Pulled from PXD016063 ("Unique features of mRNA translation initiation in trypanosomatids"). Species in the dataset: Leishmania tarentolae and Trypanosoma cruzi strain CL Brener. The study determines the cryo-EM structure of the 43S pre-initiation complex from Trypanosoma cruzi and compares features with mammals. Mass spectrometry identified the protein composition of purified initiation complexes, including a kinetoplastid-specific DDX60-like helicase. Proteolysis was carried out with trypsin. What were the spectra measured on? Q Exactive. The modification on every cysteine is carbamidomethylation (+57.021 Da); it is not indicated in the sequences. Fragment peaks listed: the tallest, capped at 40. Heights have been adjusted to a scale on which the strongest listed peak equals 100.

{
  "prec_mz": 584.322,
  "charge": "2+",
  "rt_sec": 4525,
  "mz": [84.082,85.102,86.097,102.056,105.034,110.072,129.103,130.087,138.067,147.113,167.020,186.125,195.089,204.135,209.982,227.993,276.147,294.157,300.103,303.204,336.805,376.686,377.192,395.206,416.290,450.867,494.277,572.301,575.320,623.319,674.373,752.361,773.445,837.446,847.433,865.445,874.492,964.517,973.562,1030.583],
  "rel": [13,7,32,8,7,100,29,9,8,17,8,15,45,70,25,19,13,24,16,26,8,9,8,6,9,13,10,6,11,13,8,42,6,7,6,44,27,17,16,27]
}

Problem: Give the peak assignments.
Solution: 147.113: y1 +K, 204.135: y2 +G, 303.204: y3 +V, 416.290: y4 +L, 674.373: y6 +EE, 773.445: y7 +V, 874.492: y8 +T, 973.562: y9 +V, 1030.583: y10 +G, 195.089: b2 +HG, 294.157: b3 +V, 395.206: b4 +T, 494.277: b5 +V, 623.319: b6 +E, 752.361: b7 +E, 376.686: b7(2+), 865.445: b8 +L, 964.517: b9 +V, 129.103: y1-H2O, 130.087: y1-NH3, 186.125: y2-H2O, 276.147: b3-H2O, 377.192: b4-H2O, 847.433: b8-H2O, 837.446: a8, 575.320: precursor-H2O(2+), 84.082: immonium K-NH3, 86.097: immonium L/I, 102.056: immonium E, 110.072: immonium H

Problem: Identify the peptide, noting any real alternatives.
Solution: HGVTVEELVGK (99%)

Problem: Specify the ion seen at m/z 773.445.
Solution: Assignment for m/z 773.445: y7, i.e. the last 7 residues (VEELVGK), charge 1+.

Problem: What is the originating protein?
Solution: Uncharacterized protein (Tc00.1047053510357.80, Q4DBV6, Trypanosoma cruzi), residues 75 to 85; it is shared, with other genes numbering 1.